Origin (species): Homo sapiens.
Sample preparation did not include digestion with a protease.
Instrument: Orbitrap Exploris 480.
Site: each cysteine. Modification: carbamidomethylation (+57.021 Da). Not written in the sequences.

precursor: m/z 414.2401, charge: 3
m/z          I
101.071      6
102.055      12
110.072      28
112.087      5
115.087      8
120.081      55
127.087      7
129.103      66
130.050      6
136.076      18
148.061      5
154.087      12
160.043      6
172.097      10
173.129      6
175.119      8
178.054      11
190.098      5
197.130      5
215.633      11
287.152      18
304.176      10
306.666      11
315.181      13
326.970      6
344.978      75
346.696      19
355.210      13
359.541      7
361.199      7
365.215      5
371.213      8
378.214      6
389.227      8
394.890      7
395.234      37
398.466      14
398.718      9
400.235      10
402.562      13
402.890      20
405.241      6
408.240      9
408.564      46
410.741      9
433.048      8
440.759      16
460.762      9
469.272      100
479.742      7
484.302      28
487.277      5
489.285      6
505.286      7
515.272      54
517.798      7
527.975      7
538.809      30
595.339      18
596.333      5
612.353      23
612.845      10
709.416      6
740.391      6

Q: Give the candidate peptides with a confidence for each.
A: FRGPGPQLRRG (0.99)

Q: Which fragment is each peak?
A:
- imm Q, 101.071
- imm R-NH3, 112.087
- imm F, 120.081
- b3-H2O++, 172.097
- b2-NH3, 287.152
- b2, 304.176
- b6++, 306.666
- y6-NH3++, 355.210
- b3, 361.199
- y10+++, 365.215
- y3-NH3, 371.213
- precursor-H2O+++, 408.240
- precursor-NH3+++, 408.564
- y8++, 440.759
- y9-NH3++, 460.762
- y9++, 469.272
- y4-NH3, 484.302
- a5, 487.277
- b9++, 505.286
- b5, 515.272
- y10-NH3++, 538.809
- y5-NH3, 612.353
- y6-NH3, 709.416
- b7, 740.391